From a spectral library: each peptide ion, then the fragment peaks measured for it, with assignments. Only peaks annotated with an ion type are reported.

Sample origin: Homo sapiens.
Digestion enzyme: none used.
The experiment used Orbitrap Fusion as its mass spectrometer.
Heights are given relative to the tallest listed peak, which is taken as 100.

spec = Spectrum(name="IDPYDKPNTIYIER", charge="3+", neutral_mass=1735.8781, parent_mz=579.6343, peaks={136.075: (2, "imm(Y)"), 175.119: (2, "y1"), 201.123: (8, "a2"), 229.118: (7, "b2"), 376.148: (5, "internal DPY"), 417.244: (5, "y3"), 504.245: (3, "internal PYDK"), 693.394: (4, "y5"), 697.359: (3, "y11-H2O^2+"), 746.383: (3, "y12-NH3^2+"), 794.435: (4, "y6"), 812.407: (3, "y13^2+"), 908.474: (3, "y7"), 1005.536: (83, "y8"), 1133.627: (8, "y9"), 1248.656: (14, "y10"), 1411.721: (31, "y11"), 1508.776: (100, "y12")})
Posterior probability: 99%

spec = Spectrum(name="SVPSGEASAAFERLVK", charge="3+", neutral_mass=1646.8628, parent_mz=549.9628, peaks={147.113: (3, "y1"), 157.097: (3, "internal PS-CO"), 159.113: (15, "a2"), 185.092: (3, "internal PS"), 187.108: (3, "b2"), 274.103: (1, "internal SGE"), 345.140: (1, "internal SGEA"), 371.156: (1, "internal PSGE"), 396.241: (1, "y6^2+"), 442.192: (2, "internal PSGEA"), 610.833: (1, "y11^2+"), 644.409: (2, "y5"), 722.387: (1, "y14-H2O^2+"), 791.477: (7, "y6"), 862.517: (9, "y7"), 933.549: (5, "y8"), 1020.584: (11, "y9"), 1091.621: (13, "y10"), 1277.688: (22, "y12"), 1364.705: (43, "y13"), 1461.769: (100, "y14")})
Posterior probability: 99%

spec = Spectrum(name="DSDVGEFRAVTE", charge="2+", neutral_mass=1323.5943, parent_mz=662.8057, peaks={130.049: (2, "y1-H2O"), 148.060: (5, "y1"), 175.071: (3, "a2"), 185.055: (6, "b2-H2O"), 203.066: (4, "b2"), 231.097: (2, "y2-H2O"), 249.108: (10, "y2"), 300.082: (18, "b3-H2O"), 318.093: (22, "b3"), 389.166: (2, "a4"), 417.161: (2, "b4"), 575.316: (4, "y5"), 722.382: (22, "y6"), 851.427: (10, "y7"), 890.435: (3, "y8-H2O"), 906.394: (3, "b8"), 908.446: (100, "y8"), 949.438: (3, "a9"), 977.428: (10, "b9"), 1007.513: (15, "y9"), 1048.504: (17, "a10"), 1058.493: (1, "b10-H2O"), 1076.499: (17, "b10"), 1122.540: (10, "y10"), 1177.546: (1, "b11")})
Posterior probability: 99%